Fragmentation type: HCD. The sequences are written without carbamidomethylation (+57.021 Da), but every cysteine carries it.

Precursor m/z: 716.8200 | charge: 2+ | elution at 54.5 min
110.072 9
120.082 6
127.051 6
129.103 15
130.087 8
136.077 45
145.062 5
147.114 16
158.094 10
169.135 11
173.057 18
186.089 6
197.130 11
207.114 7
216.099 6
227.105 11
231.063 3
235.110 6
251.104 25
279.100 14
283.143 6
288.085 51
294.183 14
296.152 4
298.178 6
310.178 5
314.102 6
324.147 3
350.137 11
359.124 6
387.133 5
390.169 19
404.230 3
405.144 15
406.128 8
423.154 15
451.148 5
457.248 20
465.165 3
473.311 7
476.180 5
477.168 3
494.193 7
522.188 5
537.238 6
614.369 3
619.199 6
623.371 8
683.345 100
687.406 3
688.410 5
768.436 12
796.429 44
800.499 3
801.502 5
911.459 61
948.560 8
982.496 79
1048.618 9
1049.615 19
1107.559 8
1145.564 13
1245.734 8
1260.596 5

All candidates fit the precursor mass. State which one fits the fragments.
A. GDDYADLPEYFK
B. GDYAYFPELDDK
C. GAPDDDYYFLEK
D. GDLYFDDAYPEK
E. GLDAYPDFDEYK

Best fit: A

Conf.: 99%
Labelled peaks: 147.114 (y1), 294.183 (y2), 457.248 (y3), 683.345 (y5), 796.429 (y6), 911.459 (y7), 982.496 (y8), 1145.564 (y9), 1260.596 (y10), 173.057 (b2), 288.085 (b3), 451.148 (b4), 522.188 (b5), 129.103 (y1-18), 130.087 (y1-17), 619.199 (b6-18), 145.062 (a2), 423.154 (a4), 494.193 (a5), 207.114 (int. YA-28), 227.105 (int. PE), 231.063 (int. DD), 235.110 (int. YA), 251.104 (int. DY-28), 279.100 (int. DY), 350.137 (int. DYA), 390.169 (int. PEY), 465.165 (int. DDYA), 537.238 (int. PEYF), 120.082 (Imm-F), 136.077 (Imm-Y)